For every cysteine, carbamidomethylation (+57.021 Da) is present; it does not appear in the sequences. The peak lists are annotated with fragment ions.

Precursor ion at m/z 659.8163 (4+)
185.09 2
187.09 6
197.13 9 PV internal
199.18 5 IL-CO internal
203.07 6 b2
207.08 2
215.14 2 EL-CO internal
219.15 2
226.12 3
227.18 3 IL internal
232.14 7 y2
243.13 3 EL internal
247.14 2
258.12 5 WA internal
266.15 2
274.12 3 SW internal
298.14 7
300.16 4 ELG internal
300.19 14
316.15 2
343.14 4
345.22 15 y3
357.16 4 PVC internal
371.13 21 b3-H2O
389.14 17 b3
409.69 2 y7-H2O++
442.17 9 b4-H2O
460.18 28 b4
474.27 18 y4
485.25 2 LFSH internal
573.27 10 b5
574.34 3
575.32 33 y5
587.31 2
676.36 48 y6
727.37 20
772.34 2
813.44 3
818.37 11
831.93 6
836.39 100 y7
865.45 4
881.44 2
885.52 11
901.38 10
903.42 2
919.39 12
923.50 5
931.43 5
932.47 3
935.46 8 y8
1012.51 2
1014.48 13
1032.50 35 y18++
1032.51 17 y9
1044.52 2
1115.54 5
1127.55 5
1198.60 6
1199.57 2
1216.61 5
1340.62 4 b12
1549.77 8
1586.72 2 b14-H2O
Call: DSWAILFSHPADYTPVCTTELGR - 99%
Modifications: only the fixed ones; Theoretical neutral mass: 2635.2377 Da; Explained intensity: 68%; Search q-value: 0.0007; From protein: Thioredoxin domain-containing protein (NEMVEDRAFT_v1g234225, A7RMT9); Taxon: Nematostella vectensis; Neutral mass: 2635.236 Da; Residues the ladder does not order: D1-S2, L6-D12, Y13-T14, G22-R23

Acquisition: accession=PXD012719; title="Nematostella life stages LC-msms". Biological source: Nematostella vectensis. Digest: trypsin. Data acquired on Q Exactive. Peaks come from MaxQuant's processed lists, in which most multiply charged fragments are given as 1+.